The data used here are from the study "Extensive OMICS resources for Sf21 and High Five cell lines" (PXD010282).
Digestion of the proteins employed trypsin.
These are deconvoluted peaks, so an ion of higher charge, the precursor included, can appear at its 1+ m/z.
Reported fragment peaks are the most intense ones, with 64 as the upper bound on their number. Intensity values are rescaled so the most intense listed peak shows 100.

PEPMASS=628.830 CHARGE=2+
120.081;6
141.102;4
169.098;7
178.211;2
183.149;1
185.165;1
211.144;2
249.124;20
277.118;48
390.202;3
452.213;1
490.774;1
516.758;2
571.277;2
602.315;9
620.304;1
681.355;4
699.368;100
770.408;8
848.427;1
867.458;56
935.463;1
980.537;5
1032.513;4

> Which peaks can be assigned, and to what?
120.08 immonium F
141.10 int PA-CO
169.10 int PA
183.15 int LP-CO
211.14 int LP
249.12 a2
277.12 b2
390.20 b3
452.21 int PPEQ
490.77 y9 2+
602.32 y5
620.30 int PAPPEQ
681.36 y6-H2O
699.37 y6
770.41 y7
867.46 y8
980.54 y9

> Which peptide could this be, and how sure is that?
FELPAPPEQTK, probability 0.99